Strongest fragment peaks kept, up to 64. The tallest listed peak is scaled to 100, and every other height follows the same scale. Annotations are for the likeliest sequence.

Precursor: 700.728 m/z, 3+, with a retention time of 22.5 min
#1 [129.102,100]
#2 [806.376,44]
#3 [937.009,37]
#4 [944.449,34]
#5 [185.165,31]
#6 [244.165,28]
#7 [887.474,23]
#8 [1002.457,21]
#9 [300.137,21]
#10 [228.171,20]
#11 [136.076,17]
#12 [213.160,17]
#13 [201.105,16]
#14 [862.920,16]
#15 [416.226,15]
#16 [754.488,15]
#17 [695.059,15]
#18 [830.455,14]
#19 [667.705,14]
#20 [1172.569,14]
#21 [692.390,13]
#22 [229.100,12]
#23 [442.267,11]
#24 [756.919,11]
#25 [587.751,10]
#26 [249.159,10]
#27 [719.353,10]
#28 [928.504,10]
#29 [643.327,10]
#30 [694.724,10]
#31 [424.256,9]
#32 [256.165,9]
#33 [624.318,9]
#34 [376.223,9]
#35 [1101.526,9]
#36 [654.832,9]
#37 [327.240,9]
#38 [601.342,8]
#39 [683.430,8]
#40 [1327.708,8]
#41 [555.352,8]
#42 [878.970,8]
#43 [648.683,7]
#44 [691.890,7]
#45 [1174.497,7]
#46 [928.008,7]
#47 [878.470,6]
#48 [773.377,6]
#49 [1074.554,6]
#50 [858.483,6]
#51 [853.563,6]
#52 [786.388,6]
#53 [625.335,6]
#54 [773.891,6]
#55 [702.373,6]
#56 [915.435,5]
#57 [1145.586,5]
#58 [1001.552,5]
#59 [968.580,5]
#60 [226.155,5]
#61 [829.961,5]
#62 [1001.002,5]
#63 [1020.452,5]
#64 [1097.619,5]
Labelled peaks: 129.102: y1-H2O+; 226.155: y2-H2O+; 228.171: b2+; 244.165: y2+; 327.240: b3+; 424.256: b4-NH3+; 442.267: y4+; 555.352: y5+; 624.318: b11++; 667.705: y18+++; 694.724: parent-H2O+++; 695.059: parent-NH3+++; 754.488: y7+; 756.919: y14++; 829.961: b15++; 830.455: y15++; 878.970: y16-NH3++; 887.474: y16++; 928.008: y17-H2O++; 928.504: y17-NH3++; 937.009: y17++; 968.580: y9+; 1097.619: y10+; 1327.708: y12+
Rank 1: VKVNFGKTEEDVAKLPTPK
Estimated confidence: near certain, 99%
Mods: none
Calculated mass: 2099.1627 Da
Explained intensity: 45%
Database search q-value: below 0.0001
Taxon: Akkermansia muciniphila

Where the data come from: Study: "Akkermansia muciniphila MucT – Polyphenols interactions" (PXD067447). The sample material stems from Akkermansia muciniphila ATCC BAA-835. Sample details: strain: MucT (ATCC BAA-835); material: cells; medium: basal medium; treatment: vehicle control; time: 21 h. Protease: trypsin. For these measurements the instrument was Orbitrap Exploris 480 and fragmentation was done by HCD.